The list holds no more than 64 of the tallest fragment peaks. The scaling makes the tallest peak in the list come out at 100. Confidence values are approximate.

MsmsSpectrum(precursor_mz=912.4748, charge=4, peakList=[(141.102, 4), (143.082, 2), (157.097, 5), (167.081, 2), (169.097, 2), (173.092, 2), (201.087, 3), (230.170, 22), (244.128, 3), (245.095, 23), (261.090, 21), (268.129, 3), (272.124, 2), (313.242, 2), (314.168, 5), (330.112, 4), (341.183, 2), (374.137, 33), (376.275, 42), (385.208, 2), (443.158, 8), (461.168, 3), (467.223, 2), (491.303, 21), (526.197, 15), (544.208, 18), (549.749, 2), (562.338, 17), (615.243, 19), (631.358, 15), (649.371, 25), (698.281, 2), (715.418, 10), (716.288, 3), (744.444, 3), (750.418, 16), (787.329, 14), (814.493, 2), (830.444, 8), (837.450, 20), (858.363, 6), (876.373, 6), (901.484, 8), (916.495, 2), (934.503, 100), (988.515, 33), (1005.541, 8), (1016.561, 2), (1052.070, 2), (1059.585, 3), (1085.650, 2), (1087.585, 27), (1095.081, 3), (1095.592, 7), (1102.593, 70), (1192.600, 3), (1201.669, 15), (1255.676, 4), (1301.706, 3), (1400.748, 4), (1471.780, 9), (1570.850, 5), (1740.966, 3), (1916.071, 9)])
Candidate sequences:
#1 [Acetyl]-AMESTATAAVAAELVSADK[TMT6plex]IEDVPAPSTSADK[TMT6plex], 99%
Theoretical neutral mass: 3645.8701 Da
Precursor mass error: +0.0 ppm
Cleavages seen: 16 of 31
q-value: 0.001
Precursor neutral mass: 3645.870 Da
Fragment ions:
ion	m/z
int(PA-CO)	141.10
int(AA)	143.08
int(PA)	169.10
int(TA)	173.09
int(AE)	201.09
tag ion	230.17
int(ATA)	244.13
b_2	245.10
int(ME)	261.09
int(AAE)	272.12
int(AEL)	314.17
b_3	374.14
y_1	376.28
int(AAEL)	385.21
b_4-H2O	443.16
b_4	461.17
y_2	491.30
b_5-H2O	544.21
y_3	562.34
b_6-H2O	615.24
y_4-H2O	631.36
y_4	649.37
int(DK[TMT6plex]IE)	715.42
b_7-H2O	716.29
y_5	750.42
b_8-H2O	787.33
y_6	837.45
b_9-H2O	858.36
b_9	876.37
y_7-H2O	916.50
y_7	934.50
y_8-NH3	988.52
y_8	1005.54
y_17++	1095.08
y_17++ isotope	1095.59
y_9	1102.59
y_10	1201.67
y_14	1916.07

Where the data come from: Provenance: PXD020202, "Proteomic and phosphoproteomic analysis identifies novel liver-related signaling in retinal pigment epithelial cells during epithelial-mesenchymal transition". Taxon: Homo sapiens. The protein sample was treated with trypsin for digestion. The experiment used Q Exactive as its mass spectrometer. Multiply charged fragments may be listed at their singly charged m/z, since the data were charge-deconvoluted.